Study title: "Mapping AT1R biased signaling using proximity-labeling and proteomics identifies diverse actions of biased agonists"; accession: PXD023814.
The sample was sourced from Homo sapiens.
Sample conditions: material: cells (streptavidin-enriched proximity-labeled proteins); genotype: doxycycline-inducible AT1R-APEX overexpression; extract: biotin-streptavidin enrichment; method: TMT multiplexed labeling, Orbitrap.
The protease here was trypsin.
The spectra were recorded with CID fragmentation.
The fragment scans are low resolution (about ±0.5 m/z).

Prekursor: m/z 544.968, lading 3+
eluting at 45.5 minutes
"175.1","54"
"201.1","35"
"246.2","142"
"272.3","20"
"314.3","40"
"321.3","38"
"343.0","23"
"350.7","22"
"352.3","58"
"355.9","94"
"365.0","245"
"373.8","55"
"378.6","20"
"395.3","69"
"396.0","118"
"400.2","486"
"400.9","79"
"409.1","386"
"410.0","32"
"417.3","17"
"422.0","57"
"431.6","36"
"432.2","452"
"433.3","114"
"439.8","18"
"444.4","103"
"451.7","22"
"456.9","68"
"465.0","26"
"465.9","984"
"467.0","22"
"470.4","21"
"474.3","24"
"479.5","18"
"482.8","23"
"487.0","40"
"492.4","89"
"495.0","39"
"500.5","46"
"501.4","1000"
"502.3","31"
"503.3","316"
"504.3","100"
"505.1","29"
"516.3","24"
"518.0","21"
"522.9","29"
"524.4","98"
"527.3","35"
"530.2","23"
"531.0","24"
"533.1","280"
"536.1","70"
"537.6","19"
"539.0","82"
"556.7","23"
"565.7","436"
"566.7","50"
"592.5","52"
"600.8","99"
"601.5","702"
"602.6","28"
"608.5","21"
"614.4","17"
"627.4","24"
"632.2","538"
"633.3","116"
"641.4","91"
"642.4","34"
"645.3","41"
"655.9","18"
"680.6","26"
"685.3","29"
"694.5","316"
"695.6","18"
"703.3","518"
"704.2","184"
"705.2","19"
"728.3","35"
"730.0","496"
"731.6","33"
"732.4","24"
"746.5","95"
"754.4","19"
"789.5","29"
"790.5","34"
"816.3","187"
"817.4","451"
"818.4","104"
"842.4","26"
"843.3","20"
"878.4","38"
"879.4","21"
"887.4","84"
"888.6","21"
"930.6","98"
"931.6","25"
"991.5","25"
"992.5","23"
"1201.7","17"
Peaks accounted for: 175.1 -> y1 +R | 246.2 -> y2 +A | 432.2 -> y3 +W | 503.3 -> y4 +A | 632.2 -> y5 +E | 703.3 -> y6 +A | 352.3 -> y6++ | 816.3 -> y7 +I | 887.4 -> y8 +A | 444.4 -> y8++ | 645.3 -> b4 | 817.4 -> b6 +TA | 930.6 -> b7 +I | 465.9 -> b7++ | 501.4 -> b8++ +A | 565.7 -> b9++ +E | 1201.7 -> b10 +A | 601.5 -> b10++ | 694.5 -> b11++ +W | 730.0 -> b12++ +A | 627.4 -> b4-H2O | 492.4 -> b8-H2O++ | 516.3 -> a3 | 409.1 -> b6++ or y7++ | 539.0 -> p-H2O+++ | 433.3 -> y3 isotope | 504.3 -> y4 isotope | 633.3 -> y5 isotope | 704.2 -> y6 isotope | 818.4 -> b6 isotope | 888.6 -> y8 isotope | 931.6 -> b7 isotope
Suggested sequence: (tmt)-LSNTTAIAEAWAR (prob. 0.99)
Modifications: a TMT 6/10/11-plex tag on the N-terminus
Formula: C69[13C]4H118N19[15N]O22
Explained intensity: 70%
Backbone bonds with an ion: 9 of 12
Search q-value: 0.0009
Observed mass: 1631.882 Da
Specificity: one end was not made by the enzyme
Stretches of unproven order: L1-T4